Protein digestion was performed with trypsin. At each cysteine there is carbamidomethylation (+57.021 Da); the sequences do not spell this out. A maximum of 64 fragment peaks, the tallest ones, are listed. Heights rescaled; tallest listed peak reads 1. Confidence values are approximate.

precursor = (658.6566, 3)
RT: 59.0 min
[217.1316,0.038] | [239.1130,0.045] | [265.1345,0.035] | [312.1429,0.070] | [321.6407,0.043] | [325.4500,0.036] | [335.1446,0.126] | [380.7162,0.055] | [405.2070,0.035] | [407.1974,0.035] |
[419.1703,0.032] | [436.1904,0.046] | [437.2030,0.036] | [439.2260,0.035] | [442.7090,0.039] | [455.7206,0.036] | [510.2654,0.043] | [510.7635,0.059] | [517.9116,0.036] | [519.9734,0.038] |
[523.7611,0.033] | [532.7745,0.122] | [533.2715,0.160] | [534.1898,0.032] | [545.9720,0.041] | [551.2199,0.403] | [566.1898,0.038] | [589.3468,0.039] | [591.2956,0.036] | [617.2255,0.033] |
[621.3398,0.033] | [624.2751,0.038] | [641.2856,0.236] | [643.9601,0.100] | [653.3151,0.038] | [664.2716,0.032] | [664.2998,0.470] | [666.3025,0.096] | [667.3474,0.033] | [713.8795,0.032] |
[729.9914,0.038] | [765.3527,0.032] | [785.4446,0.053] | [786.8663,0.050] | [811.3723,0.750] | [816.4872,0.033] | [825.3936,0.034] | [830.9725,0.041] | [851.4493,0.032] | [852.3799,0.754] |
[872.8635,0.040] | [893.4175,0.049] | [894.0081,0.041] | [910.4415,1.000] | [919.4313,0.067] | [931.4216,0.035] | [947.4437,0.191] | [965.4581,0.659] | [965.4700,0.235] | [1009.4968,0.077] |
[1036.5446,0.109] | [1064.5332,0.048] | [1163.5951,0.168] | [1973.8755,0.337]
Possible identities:
  SLHTSDPNLVVFLDTCR, firm
Mods: only the fixed ones
Formula: C85H136N24O28S
Source protein: CUB and zona pellucida-like domain-containing protein 1 (CUZD1, Q86UP6)
Position in protein: 427-443
Taxon: Homo sapiens
Order taken from the database: S1-T4, S5-D6, P7-N8, C16-R17
Fragment annotation:
910.4415  y7+
852.3799  b8+
811.3723  y6+
664.2998  y5+
551.2199  y4+
641.2856  b6+
965.4700  b9+
947.4437  b9-H2O+
1163.5951  b11+
533.2715  b10++ 13C
335.1446  y2+
532.7745  b10++
1009.4968  y8+
312.1429  b6-H2O++
893.4175  y7-NH3+
1064.5332  b10+
436.1904  y3+
239.1130  internal HT
455.7206  y7++
439.2260  b4+
523.7611  b10-H2O++
667.3474  y11++
534.1898  y4-NH3+
419.1703  y3-NH3+